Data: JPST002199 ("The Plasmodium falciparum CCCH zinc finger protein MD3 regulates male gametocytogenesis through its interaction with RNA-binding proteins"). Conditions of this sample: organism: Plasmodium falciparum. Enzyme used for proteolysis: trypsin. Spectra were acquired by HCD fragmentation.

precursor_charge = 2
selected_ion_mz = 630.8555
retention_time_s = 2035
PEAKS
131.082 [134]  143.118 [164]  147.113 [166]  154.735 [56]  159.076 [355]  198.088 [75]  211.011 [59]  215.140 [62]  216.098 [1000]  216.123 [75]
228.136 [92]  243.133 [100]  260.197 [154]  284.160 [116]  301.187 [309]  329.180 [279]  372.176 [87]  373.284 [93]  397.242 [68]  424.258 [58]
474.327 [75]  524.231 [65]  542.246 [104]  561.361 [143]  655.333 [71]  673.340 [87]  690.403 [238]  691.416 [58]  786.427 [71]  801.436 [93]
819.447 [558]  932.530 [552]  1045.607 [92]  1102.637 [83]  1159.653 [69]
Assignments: 147.113 is y1 +K | 260.197 is y2 +I | 373.284 is y3 +L | 474.327 is y4 +T | 561.361 is y5 +S | 690.403 is y6 +E | 819.447 is y7 +E | 932.530 is y8 +L | 1045.607 is y9 +L | 1102.637 is y10 +G | 1159.653 is y11 +G | 159.076 is b2 +TG | 216.098 is b3 +G | 329.180 is b4 +L | 801.436 is y7-H2O | 198.088 is b3-H2O | 424.258 is b5-H2O | 131.082 is a2 | 301.187 is a4 | 215.140 is internal-TL | 228.136 is internal-GGL | 243.133 is internal-LE | 372.176 is internal-LEE
Candidate: TGGLLEESTLIK - 99%
Chemical formula: C55H97N13O20; Monoisotopic mass: 1259.6973 Da; Mass error: -0.7 ppm; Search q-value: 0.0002; Stretches of unproven order: none